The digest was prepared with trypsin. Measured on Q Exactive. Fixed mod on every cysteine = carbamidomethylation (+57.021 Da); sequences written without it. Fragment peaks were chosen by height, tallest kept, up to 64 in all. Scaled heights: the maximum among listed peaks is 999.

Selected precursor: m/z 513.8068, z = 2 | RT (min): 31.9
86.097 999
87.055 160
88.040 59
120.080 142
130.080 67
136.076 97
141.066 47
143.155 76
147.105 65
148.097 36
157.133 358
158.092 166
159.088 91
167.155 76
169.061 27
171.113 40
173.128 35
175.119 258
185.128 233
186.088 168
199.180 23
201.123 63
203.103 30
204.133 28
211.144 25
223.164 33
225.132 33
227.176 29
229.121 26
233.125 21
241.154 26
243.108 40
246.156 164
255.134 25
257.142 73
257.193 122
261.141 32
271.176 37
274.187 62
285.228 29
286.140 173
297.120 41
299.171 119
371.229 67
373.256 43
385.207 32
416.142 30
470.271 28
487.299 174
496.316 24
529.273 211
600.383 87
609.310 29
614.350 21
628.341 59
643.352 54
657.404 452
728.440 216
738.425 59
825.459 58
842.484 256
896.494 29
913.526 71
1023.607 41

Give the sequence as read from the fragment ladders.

The precursor, m/z 513.8068 with charge state 2+, has neutral mass 1025.599 Da.

Here is the y series, read from the C-terminus and starting from water plus a proton (19.018):
y1 175.119: +156.101 = R
y2 274.187: +99.068 = V
y3 373.256: +99.069 = V
y4 487.299: +114.043 = N
y5 600.383: +113.084 = L/I
y6 657.404: +57.021 = G
y7 728.440: +71.036 = A
y8 842.484: +114.044 = N
y9 913.526: +71.042 = A
Gap from the last y ion to MH+: 113.08 = L/I

The b ladder begins at 1.007 (a proton) and is read from the N-terminus:
b2 185.128: +184.121 = a gap consistent with A + L/I
b3 299.171: +114.043 = N

So the match is LANAGLNVVR, and its mass works out to 1025.598 Da. Note that the steps do not separate L from I.

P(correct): 0.99
Fragment ions:
86.10  immonium L/I
87.06  immonium N
157.13  a2
158.09  y1-NH3
171.11  int. GL
175.12  y1
185.13  b2
186.09  int. AN
243.11  int. NAG
271.18  a3
274.19  y2
299.17  b3
373.26  y3
470.27  y4-NH3
487.30  y4
600.38  y5
657.40  y6
728.44  y7
825.46  y8-NH3
842.48  y8
896.49  y9-NH3
913.53  y9